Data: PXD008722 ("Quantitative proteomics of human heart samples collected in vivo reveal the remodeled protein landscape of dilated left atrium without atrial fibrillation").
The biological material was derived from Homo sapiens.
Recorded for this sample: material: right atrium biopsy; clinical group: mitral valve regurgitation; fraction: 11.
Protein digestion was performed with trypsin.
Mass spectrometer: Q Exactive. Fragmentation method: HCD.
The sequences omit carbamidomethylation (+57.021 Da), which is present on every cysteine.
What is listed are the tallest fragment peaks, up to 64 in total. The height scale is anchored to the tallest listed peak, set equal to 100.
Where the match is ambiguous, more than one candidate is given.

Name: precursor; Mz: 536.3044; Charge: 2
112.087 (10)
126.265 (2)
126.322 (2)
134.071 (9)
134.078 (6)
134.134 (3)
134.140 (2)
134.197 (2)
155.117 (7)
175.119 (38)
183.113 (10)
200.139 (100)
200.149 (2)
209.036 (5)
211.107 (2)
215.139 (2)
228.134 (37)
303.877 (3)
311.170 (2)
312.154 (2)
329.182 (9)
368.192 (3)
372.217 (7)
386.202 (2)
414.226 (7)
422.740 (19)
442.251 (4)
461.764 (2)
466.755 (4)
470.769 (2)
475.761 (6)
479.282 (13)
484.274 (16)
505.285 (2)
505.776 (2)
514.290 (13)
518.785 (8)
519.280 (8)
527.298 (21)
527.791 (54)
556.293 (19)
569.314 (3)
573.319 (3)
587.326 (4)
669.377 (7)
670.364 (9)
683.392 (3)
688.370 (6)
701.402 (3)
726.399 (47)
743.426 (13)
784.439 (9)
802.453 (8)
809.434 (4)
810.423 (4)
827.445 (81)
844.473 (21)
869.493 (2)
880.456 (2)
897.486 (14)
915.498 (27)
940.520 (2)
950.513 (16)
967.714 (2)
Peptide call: NLTGLNQRR, 99%
Elemental formula: C43H78N18O14 | Calculated monoisotopic mass: 1070.5945 Da | Precursor error: -0.2 ppm | Share of listed intensity explained: 72% | Cleavages seen: 6 of 8 | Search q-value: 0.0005 | Protein: Ubiquinone biosynthesis protein COQ9, mitochondrial (COQ9, O75208) | Residues: 310-318 | Organism: Homo sapiens | Neutral mass: 1070.594 Da
Peak assignments: 200.14 -> a2, 827.45 -> y7-NH3, 527.79 -> p-NH3 2+, 726.40 -> y6-NH3, 175.12 -> y1, 228.13 -> b2, 527.30 -> p-H2O 2+, 844.47 -> y7, 422.74 -> y7 2+, 556.29 -> y4-NH3, 897.49 -> b8, 479.28 -> y8 2+, 743.43 -> y6, 112.09 -> imm. R-NH3, 329.18 -> b3, 414.23 -> y7-NH3 2+, 669.38 -> y5-NH3, 372.22 -> y6 2+, 442.25 -> y3-NH3, 573.32 -> y4, 368.19 -> b4-H2O, 470.77 -> y8-NH3 2+, 312.15 -> b3-NH3, 869.49 -> a8, 311.17 -> b3-H2O, 386.20 -> b4, 211.11 -> b2-NH3, 215.14 -> internal LT, 880.46 -> b8-NH3